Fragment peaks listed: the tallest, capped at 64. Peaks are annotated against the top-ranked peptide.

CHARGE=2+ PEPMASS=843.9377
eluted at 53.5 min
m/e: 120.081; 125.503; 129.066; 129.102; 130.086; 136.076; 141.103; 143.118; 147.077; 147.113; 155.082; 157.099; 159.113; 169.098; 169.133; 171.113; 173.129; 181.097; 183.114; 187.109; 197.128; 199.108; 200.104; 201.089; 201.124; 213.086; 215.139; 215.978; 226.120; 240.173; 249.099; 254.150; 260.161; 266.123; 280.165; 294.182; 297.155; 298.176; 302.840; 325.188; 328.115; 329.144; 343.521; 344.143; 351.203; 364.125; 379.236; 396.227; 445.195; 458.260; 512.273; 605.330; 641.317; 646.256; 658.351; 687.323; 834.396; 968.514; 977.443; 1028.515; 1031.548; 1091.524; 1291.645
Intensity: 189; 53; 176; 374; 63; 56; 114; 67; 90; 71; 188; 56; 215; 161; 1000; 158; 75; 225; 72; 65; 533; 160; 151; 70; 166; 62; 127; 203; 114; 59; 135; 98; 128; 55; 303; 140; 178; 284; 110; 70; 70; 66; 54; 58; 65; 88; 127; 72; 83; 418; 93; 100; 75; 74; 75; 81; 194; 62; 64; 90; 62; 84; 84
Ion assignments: 120.081 Imm-F | 129.066 b2 | 147.077 y2 | 200.104 b3 | 260.161 y3 | 297.155 b4 | 396.227 b5 | 458.260 y5 | 605.330 y6 | 968.514 b10 | 1091.524 y10 | 1291.645 y12
Proposed peptide: GAAPVTVDEKNFPTLGA
Posterior probability: 99%
PTMs: none; Monoisotopic mass: 1685.8625 Da; Explained intensity: 20%; Bond coverage: 10 of 16; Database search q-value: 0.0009; Observed mass: 1685.861 Da; Cleavage: one end was not made by the enzyme; Order not shown by the fragments: G1-A2, T6-V7, D8-K10, P13-T14, G16-A17

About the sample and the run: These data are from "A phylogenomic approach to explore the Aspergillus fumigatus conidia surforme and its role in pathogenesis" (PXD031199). Experimental condition: material: conidial surface peptides (trypsin shaving); medium: potato dextrose agar. Proteolytic enzyme: trypsin. MS instrument: Q Exactive HF.